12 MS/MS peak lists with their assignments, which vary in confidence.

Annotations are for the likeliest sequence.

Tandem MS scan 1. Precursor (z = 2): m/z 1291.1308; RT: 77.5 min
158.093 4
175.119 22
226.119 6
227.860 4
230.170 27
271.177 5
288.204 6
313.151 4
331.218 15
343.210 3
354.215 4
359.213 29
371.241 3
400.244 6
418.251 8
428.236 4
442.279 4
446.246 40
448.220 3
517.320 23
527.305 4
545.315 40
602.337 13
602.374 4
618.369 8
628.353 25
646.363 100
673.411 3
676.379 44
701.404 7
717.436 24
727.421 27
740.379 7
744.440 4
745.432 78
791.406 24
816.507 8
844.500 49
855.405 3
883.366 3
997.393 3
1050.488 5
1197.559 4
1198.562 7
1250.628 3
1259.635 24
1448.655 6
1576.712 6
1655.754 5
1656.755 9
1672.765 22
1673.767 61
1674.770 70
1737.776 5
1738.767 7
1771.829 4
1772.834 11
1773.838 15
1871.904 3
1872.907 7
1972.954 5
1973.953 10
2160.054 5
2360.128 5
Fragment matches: {"y1-NH3": 158.093, "y1": 175.119, "int. PGA": 226.119, "cleaved tag": 230.170, "y2-NH3": 271.177, "y2": 288.204, "int. PGAS": 313.151, "a1": 331.218, "b1": 359.213, "y3-CH4SO": 371.241, "a2": 418.251, "b2-H2O": 428.236, "y4-CH4SO": 442.279, "b2": 446.246, "a3": 517.320, "b3-H2O": 527.305, "b3": 545.315, "a4": 618.369, "b4-H2O": 628.353, "b4": 646.363, "y6-CH4SO": 676.379, "a5": 717.436, "b5-H2O": 727.421, "y6": 740.379, "b5": 745.432, "y7-CH4SO": 791.406, "a6": 816.507, "b6": 844.500, "y7": 855.405, "y10-CH4SO": 1050.488, "y11-CH4SO": 1197.559, "y11-CH4SO isotope": 1198.562, "y16-CH4SO": 1672.765, "y16-CH4SO isotope": 1673.767, "y16-CH4SO 2nd isotope": 1674.770, "y17-CH4SO": 1771.829, "y17-CH4SO isotope": 1772.834, "y17-CH4SO 2nd isotope": 1773.838}
Candidates:
1. [TMT6plex]-ESVTVVPGASYFGSDDSFAM[Oxidation]IR via the M+1 peak | 90%
Theoretical neutral mass: 2579.2417 Da

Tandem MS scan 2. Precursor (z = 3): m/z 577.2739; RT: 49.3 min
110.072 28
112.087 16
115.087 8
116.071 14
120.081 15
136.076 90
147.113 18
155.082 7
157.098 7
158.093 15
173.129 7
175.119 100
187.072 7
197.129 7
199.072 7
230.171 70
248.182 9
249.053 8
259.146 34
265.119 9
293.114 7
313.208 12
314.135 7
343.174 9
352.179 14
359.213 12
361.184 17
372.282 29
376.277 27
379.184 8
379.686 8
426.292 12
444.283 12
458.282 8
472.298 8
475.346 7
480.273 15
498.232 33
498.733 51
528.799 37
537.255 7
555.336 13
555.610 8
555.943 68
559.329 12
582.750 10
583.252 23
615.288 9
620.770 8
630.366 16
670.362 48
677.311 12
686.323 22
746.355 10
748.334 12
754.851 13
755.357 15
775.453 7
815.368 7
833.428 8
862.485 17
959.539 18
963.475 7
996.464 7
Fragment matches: {"immonium R-NH3": 112.087, "immonium Y": 136.076, "y1-NH3": 158.093, "y1": 175.119, "cleaved tag": 230.171, "y4^2+": 259.146, "y3-H2O": 343.174, "y6^2+": 352.179, "y3": 361.184, "b2-CH4SO": 426.292, "y8^2+": 498.232, "y8^2+ isotope": 498.733, "b3-CH4SO": 555.336, "prec-CH4SO^3+": 555.610, "prec-CH4SO^3+ isotope": 555.943, "y5-NH3": 615.288, "b4-CH4SO": 670.362, "y6-NH3": 686.323, "y7-NH3": 815.368, "b5-CH4SO": 833.428}
Candidates:
1. [TMT6plex]-M[Oxidation]IEDYEADRADR via the M+1 peak | 70%
2. something else | 30%

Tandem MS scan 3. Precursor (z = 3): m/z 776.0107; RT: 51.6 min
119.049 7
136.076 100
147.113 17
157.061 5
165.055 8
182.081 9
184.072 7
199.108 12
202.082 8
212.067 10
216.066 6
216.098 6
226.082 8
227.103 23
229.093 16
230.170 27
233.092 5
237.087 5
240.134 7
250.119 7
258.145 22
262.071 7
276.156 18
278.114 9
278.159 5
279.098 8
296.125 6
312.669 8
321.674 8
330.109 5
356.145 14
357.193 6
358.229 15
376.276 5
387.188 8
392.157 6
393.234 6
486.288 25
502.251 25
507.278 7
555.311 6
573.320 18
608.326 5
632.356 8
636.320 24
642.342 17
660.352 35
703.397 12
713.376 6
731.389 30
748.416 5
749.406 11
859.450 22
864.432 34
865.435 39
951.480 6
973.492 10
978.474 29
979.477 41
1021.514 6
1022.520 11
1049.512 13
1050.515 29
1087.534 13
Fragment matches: {"immonium Y": 136.076, "y1": 182.081, "cleaved tag": 230.170, "y2-H2O": 278.114, "y2-NH3": 279.098, "y2": 296.125, "b1": 358.229, "int. NNY": 392.157, "b2": 486.288, "b3-H2O": 555.311, "b3": 573.320, "a4": 632.356, "b4-H2O": 642.342, "b4": 660.352, "a5": 703.397, "b5-H2O": 713.376, "b5": 731.389, "b6": 859.450, "b7": 973.492, "b8": 1087.534}
Candidates:
1. [TMT6plex]-QQSSAQNNYYNNNTSSNY | 99%
Theoretical neutral mass: 2325.0097 Da
Protein's organism: Drosophila melanogaster

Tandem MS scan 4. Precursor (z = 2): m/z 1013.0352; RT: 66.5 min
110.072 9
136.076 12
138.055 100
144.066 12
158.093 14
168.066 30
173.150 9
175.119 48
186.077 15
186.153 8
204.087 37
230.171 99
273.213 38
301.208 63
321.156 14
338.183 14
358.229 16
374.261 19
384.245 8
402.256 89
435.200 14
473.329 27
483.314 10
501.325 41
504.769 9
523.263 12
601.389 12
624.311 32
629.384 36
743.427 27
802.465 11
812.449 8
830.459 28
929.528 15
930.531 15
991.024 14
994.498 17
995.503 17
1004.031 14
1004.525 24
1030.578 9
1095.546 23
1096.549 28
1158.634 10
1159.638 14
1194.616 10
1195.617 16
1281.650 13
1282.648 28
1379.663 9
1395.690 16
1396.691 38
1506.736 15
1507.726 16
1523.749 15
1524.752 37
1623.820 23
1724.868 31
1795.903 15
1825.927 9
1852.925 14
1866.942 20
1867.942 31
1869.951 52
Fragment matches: {"immonium Y": 136.076, "y1-NH3": 158.093, "y1": 175.119, "cleaved tag": 230.171, "a1": 273.213, "b1": 301.208, "y2-NH3": 321.156, "y2": 338.183, "a2": 374.261, "b2-H2O": 384.245, "b2": 402.256, "y3-NH3": 435.200, "a3": 473.329, "b3-H2O": 483.314, "b3": 501.325, "y4": 523.263, "a4": 601.389, "y5": 624.311, "b4": 629.384, "b5": 743.427, "a6": 802.465, "b6-H2O": 812.449, "b6": 830.459, "b7": 929.528, "b7 isotope": 930.531, "y9": 994.498, "y9 isotope": 995.503, "prec-NH3^2+": 1004.031, "prec-NH3^2+ isotope": 1004.525, "b8": 1030.578, "y10": 1095.546, "y10 isotope": 1096.549, "b10": 1158.634, "b10 isotope": 1159.638, "y11": 1194.616, "y11 isotope": 1195.617, "y12": 1281.650, "y12 isotope": 1282.648, "y13": 1395.690, "y13 isotope": 1396.691, "y14-NH3": 1506.736, "y14-NH3 isotope": 1507.726, "y14": 1523.749, "y14 isotope": 1524.752}
Candidates:
1. [TMT6plex]-ATVQNSVTGALETANYR via the M+1 peak | 99%
Theoretical neutral mass: 2023.0537 Da
Protein's organism: Drosophila melanogaster

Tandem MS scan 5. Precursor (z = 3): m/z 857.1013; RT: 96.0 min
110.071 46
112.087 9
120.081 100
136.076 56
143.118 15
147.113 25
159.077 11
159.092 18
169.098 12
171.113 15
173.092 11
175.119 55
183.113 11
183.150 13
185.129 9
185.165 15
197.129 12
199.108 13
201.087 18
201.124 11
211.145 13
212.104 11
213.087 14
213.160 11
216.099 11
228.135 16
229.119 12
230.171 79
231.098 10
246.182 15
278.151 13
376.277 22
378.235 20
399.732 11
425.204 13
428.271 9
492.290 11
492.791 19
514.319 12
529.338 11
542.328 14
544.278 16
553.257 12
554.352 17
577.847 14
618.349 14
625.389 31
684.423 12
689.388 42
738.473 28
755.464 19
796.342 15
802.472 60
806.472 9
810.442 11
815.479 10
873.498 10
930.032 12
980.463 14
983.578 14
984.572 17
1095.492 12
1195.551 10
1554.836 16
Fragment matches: {"immonium R-NH3": 112.087, "immonium F": 120.081, "y1": 175.119, "cleaved tag": 230.171, "int. PPTE": 425.204, "y4": 553.257, "b3-CH4SO": 554.352, "b3": 618.349, "b4-CH4SO": 625.389, "b4": 689.388, "b5-CH4SO": 738.473, "y6": 796.342, "b5": 802.472, "y8": 980.463, "y9": 1095.492}
Candidates:
1. [TMT6plex]-M[Oxidation]LQALPPTEFVDALNEAFC[Carbamidomethyl]R via the M+2 peak | 90%
Theoretical neutral mass: 2566.2763 Da
Protein's organism: Drosophila melanogaster

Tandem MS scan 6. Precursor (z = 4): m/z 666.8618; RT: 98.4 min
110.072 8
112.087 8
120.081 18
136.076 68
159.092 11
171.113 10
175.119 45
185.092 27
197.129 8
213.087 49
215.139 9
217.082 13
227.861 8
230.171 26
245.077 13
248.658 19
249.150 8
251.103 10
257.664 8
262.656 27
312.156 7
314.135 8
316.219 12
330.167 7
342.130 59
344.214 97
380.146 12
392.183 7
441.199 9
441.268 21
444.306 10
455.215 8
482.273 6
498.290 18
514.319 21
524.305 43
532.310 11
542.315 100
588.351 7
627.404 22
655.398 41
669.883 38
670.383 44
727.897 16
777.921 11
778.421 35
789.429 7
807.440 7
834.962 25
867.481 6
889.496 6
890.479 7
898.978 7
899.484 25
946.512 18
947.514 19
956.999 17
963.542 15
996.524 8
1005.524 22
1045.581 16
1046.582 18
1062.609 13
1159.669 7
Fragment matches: {"immonium R-NH3": 112.087, "immonium Y": 136.076, "y1": 175.119, "int. PD-CO": 185.092, "int. TI-H2O": 197.129, "int. PD": 213.087, "int. TI": 215.139, "int. TD": 217.082, "cleaved tag": 230.171, "int. DE": 245.077, "int. LTD-H2O": 312.156, "a1": 316.219, "int. LTD": 330.167, "int. PDE": 342.130, "b1": 344.214, "int. TDY": 380.146, "int. DYI": 392.183, "b2": 441.268, "y3": 444.306, "int. IPDE": 455.215, "y8^2+": 482.273, "a3": 514.319, "b3-H2O": 524.305, "b3": 542.315, "y10^2+": 588.351, "a4": 627.404, "b4": 655.398, "y11^2+": 669.883, "y11^2+ isotope": 670.383, "y13^2+": 777.921, "y13^2+ isotope": 778.421, "b6": 867.481, "y7-NH3": 889.496, "y15-NH3^2+": 890.479, "y15^2+": 898.978, "y15^2+ isotope": 899.484, "y8-NH3": 946.512, "y8-NH3 isotope": 947.514, "y8": 963.542, "b7": 996.524, "y9-NH3": 1045.581, "y9-NH3 isotope": 1046.582, "y9": 1062.609}
Candidates:
1. [TMT6plex]-NPTIPDELTDYIVGAYVELRR via the M+1 peak | 99%
Theoretical neutral mass: 2662.4169 Da
Protein's organism: Drosophila melanogaster

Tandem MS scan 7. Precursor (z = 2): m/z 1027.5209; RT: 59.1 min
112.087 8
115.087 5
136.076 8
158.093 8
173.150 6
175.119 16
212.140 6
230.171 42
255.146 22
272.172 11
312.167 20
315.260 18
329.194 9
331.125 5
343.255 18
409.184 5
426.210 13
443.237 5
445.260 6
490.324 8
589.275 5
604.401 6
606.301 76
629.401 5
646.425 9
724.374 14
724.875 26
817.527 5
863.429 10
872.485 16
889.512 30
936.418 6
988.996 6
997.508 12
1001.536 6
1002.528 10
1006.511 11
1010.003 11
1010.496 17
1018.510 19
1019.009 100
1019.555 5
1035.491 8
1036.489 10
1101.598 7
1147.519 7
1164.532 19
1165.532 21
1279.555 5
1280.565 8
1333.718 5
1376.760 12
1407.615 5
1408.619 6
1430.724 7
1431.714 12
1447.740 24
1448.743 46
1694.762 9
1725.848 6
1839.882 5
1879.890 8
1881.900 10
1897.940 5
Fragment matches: {"immonium R-NH3": 112.087, "immonium Y": 136.076, "y1-NH3": 158.093, "y1": 175.119, "cleaved tag": 230.171, "y2-NH3": 255.146, "y2": 272.172, "y3-NH3": 312.167, "a1": 315.260, "y3": 329.194, "int. SQD": 331.125, "b1": 343.255, "y4-NH3": 426.210, "y4": 443.237, "b2": 490.324, "y5-NH3": 589.275, "y5": 606.301, "b3-NH3": 629.401, "b3": 646.425, "b10^2+": 724.374, "b10^2+ isotope": 724.875, "b5-NH3": 872.485, "b5": 889.512, "y8": 936.418, "b6-NH3": 1001.536, "prec-NH3^2+": 1018.510, "prec-NH3^2+ isotope": 1019.009, "y9": 1035.491, "y9 isotope": 1036.489, "y10": 1164.532, "y10 isotope": 1165.532, "y11": 1279.555, "y11 isotope": 1280.565, "y12": 1407.615, "y12 isotope": 1408.619, "b10-NH3": 1430.724, "b10": 1447.740, "b10 isotope": 1448.743}
Candidates:
1. [TMT6plex]-IFRQDEVSQDYNGPR via the M+1 peak | 99%
Theoretical neutral mass: 2052.0228 Da

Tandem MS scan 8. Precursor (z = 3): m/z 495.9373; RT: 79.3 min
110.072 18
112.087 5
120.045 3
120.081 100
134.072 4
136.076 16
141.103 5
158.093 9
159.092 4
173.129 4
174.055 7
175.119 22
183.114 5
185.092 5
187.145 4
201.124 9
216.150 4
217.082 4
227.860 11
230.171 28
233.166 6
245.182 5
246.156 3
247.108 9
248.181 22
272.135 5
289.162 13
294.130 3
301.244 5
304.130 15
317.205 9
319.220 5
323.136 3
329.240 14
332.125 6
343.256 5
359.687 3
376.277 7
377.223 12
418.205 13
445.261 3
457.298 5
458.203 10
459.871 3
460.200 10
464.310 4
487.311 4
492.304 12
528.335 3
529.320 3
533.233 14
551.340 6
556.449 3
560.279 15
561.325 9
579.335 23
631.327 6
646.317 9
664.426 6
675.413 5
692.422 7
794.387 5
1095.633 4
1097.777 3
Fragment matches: {"immonium R-NH3": 112.087, "immonium F": 120.081, "immonium Y": 136.076, "y1-NH3": 158.093, "int. SL-CO": 173.129, "y1": 175.119, "int. SL-H2O": 183.114, "int. SL": 201.124, "cleaved tag": 230.171, "y2-NH3": 272.135, "y2": 289.162, "a1": 301.244, "b1": 329.240, "y3": 418.205, "a2": 464.310, "b2": 492.304, "y4": 533.233, "a3": 551.340, "b3-H2O": 561.325, "b3": 579.335, "y5": 646.317, "a4": 664.426, "b4": 692.422}
Candidates:
1. [TMT6plex]-VYSLFLDENR via the M+1 peak | 99%
Theoretical neutral mass: 1483.7874 Da
Protein's organism: Drosophila melanogaster

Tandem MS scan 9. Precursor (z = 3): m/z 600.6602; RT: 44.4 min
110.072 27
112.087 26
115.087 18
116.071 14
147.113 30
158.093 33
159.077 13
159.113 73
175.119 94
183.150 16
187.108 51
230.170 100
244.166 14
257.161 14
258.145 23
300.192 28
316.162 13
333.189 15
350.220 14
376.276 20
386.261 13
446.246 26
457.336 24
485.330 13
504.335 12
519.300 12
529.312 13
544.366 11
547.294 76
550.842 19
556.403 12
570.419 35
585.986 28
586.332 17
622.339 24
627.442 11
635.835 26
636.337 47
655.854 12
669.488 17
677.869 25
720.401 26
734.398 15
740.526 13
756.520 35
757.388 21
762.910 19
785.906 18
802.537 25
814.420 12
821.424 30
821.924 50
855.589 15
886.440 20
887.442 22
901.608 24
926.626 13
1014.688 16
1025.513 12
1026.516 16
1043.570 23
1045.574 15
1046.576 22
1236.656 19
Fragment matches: {"immonium R-NH3": 112.087, "y1-NH3": 158.093, "y1": 175.119, "cleaved tag": 230.170, "int. VGT": 258.145, "y3-NH3": 316.162, "y3": 333.189, "b2": 446.246, "a3": 519.300, "y5": 529.312, "b3": 547.294, "y6": 586.332, "b10^2+": 635.835, "b10^2+ isotope": 636.337, "y9": 886.440, "y9 isotope": 887.442, "y10-NH3": 1025.513, "y10-NH3 isotope": 1026.516}
Candidates:
1. [TMT6plex]-SETPIREGNGPVGTR via the M+1 peak | 99%
Theoretical neutral mass: 1797.9536 Da
Protein's organism: Drosophila melanogaster

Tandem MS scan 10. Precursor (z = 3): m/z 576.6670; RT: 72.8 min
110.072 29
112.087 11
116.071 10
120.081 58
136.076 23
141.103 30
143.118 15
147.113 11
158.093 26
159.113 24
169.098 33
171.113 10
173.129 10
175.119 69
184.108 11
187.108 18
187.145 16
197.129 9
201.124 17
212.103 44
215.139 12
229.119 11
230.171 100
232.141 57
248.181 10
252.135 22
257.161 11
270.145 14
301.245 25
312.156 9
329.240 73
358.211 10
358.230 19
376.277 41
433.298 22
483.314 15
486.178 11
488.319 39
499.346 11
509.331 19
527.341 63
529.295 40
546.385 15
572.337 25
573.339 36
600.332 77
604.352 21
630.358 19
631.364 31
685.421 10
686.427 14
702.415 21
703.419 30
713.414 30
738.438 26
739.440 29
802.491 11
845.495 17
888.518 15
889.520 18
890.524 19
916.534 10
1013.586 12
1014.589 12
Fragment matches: {"immonium R-NH3": 112.087, "y1-NH3": 158.093, "y1": 175.119, "cleaved tag": 230.171, "y2": 232.141, "int. PAT-H2O": 252.135, "int. PAT": 270.145, "b1": 358.230, "b3": 529.295, "a4": 572.337, "y5": 573.339, "b4": 600.332, "y6": 630.358, "y6 isotope": 631.364, "a5": 685.421, "a5 isotope": 686.427, "b5": 713.414}
Candidates:
1. [TMT6plex]-QNGAIPATIGILDGR via the M+3 peak | 90%
Theoretical neutral mass: 1723.9784 Da

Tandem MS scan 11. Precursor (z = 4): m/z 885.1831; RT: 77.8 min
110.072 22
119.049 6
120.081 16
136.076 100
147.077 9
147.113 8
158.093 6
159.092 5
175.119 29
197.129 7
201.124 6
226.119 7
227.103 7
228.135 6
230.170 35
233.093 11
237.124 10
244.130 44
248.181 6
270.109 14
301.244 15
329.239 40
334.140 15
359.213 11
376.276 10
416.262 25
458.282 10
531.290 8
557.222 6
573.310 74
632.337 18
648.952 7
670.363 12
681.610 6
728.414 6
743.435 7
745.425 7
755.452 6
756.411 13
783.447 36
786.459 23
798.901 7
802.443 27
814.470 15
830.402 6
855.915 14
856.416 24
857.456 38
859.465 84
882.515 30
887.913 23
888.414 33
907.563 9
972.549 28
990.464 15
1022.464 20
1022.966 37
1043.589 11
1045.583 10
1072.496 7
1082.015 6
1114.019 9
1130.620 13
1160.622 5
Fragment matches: {"immonium H": 110.072, "immonium Y": 136.076, "y1-NH3": 158.093, "y1": 175.119, "int. VT": 201.124, "int. IGG": 228.135, "cleaved tag": 230.170, "int. DPG": 270.109, "b1": 359.213, "y3": 416.262, "b2": 458.282, "y4": 531.290, "b3": 573.310, "y5": 632.337, "b4": 670.363, "y6": 745.425, "a5": 755.452, "b5": 783.447, "y7": 802.443, "b12^2+": 830.402, "y8": 859.465, "b6": 882.515, "b13^2+": 887.913, "b13^2+ isotope": 888.414, "y9": 972.549, "b16^2+": 1022.464, "b16^2+ isotope": 1022.966, "y10": 1043.589, "b7": 1045.583, "b18-NH3^2+": 1114.019, "y11": 1130.620}
Candidates:
1. [TMT6plex]-EVDPLVYNM[Oxidation]SHEDPGDVTYSAIGGLTDQIR via the M+1 peak | 80%
2. [TMT6plex]-EVDPLVYNMSH[Oxidation]EDPGDVTYSAIGGLTDQIR via the M+1 peak | 15%
Localization is not certain.

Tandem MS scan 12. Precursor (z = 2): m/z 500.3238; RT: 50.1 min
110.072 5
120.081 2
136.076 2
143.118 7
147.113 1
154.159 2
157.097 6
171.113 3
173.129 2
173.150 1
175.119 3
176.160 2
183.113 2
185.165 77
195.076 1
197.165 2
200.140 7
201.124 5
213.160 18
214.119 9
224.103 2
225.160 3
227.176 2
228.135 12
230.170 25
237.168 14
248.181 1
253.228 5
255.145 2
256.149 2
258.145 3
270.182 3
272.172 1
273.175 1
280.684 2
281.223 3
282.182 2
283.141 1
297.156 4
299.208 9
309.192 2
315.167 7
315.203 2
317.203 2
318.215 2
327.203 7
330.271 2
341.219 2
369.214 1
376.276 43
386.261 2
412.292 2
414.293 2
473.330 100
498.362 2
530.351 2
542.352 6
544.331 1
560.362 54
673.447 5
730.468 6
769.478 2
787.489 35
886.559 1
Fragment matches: {"int. GI-CO": 143.118, "int. VG": 157.097, "int. GI": 171.113, "int. IS-CO": 173.129, "int. IS-H2O": 183.113, "a2": 185.165, "int. IS": 201.124, "b2": 213.160, "int. VGG": 214.119, "int. GGI": 228.135, "cleaved tag": 230.170, "int. GIS": 258.145, "b3": 270.182, "a4": 299.208, "b4-H2O": 309.192, "int. GGIS": 315.167, "b4": 327.203, "y1": 376.276, "y2": 473.330, "y3-H2O": 542.352, "y3": 560.362, "y4": 673.447, "y5": 730.468, "y6-H2O": 769.478, "y6": 787.489, "y7": 886.559}
Candidates:
1. LVGGISPK[TMT6plex] | 99%
Theoretical neutral mass: 998.6327 Da
Protein's organism: Drosophila melanogaster

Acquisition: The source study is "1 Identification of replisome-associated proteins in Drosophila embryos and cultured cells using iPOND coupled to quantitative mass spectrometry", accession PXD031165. The sample was prepared from Drosophila melanogaster. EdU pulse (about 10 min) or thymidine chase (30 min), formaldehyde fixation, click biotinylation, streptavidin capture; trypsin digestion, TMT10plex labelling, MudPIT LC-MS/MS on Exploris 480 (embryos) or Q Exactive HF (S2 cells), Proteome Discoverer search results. Sample details: extract: iPOND streptavidin pull-down of EdU-labelled nascent chromatin; multiplexed conditions: EdU pulse and thymidine chase replicates. Protein digestion was performed with trypsin. For these spectra the fragmentation method was HCD.